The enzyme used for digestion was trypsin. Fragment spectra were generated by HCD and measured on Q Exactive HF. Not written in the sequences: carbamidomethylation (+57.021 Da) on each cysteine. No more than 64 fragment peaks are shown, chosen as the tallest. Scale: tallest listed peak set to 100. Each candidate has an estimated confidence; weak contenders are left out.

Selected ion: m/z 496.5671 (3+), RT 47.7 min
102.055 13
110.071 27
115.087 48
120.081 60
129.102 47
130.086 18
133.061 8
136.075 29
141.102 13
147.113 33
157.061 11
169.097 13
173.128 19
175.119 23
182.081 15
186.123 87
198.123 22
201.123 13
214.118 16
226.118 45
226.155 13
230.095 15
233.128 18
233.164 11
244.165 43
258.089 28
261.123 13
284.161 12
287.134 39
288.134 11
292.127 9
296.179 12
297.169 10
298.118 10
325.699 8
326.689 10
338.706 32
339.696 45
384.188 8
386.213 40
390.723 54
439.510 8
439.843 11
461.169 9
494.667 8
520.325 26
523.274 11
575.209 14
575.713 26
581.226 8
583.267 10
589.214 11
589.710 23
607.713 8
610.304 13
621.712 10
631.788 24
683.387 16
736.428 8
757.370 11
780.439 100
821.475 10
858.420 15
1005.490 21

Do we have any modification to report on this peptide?
Negative.

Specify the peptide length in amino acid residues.
It has 12 residues.

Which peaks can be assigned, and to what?
175.119 (y1 +R); 386.213 (y3 +PN); 523.274 (y4 +H); 610.304 (y5 +S); 757.370 (y6 +F); 858.420 (y7 +T); 1005.490 (y8 +F); 583.267 (y9++ +C); 631.788 (y10++ +P); 226.118 (b2 +PQ); 198.123 (a2); 110.071 (imm. H); 120.081 (imm. F)

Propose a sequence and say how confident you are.
PQPCFTFSHPNR
P(correct): 99%
Alternatives: -

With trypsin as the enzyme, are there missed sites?
Zero missed sites.

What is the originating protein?
Protein arginine N-methyltransferase 5 (PRMT5, O14744), residues 515 to 526.

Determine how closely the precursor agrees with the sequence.
Calc. m/z 496.5665, error +1.3 ppm.